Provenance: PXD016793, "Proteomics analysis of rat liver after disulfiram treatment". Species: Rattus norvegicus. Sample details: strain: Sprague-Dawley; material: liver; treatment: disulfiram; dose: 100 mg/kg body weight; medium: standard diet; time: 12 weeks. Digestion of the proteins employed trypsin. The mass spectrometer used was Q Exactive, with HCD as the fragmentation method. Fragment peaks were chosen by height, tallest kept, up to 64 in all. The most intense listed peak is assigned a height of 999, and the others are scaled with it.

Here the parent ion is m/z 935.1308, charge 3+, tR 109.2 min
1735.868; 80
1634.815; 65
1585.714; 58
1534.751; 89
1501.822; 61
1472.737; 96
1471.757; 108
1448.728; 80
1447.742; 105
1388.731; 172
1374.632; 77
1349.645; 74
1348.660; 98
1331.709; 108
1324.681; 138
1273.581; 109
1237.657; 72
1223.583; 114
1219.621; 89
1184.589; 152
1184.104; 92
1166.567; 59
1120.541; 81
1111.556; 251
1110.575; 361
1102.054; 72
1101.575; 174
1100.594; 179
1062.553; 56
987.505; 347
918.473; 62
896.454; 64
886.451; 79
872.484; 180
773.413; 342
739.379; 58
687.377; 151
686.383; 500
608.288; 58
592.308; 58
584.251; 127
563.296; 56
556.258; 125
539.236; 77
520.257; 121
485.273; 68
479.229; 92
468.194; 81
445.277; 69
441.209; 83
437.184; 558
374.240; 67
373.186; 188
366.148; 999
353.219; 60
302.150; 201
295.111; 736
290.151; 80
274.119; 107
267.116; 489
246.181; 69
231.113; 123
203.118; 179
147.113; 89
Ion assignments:
147.113  y1 +K
246.181  y2 +V
374.240  y3 +Q
445.277  y4 +A
686.383  y7 +PGS
773.413  y8 +S
872.484  y9 +V
987.505  y10 +D
1100.594  y11 +I
1237.657  y12 +H
1324.681  y13 +S
1471.757  y14 +F
1634.815  y15 +Y
1735.868  y16 +T
1110.575  y20(2+)
1184.104  y21(2+) +F
1219.621  y22(2+) +A
295.111  b2 +M[Oxidation]F
366.148  b3 +A
437.184  b4 +A
584.251  b5 +F
1101.575  y20-18(2+)
1102.054  y20-17(2+)
231.113  b2-64
302.150  b3-64
373.186  b4-64
520.257  b5-64
267.116  a2
556.258  a5
290.151  FAA internal
441.209  PGSAQ internal
485.273  PTTK[Carbamidomethyl] internal
Interpretation: M[Oxidation]FAAFPTTK[Carbamidomethyl]TYFSHIDVSPGSAQVK (70%)
Observed mass: 2802.371 Da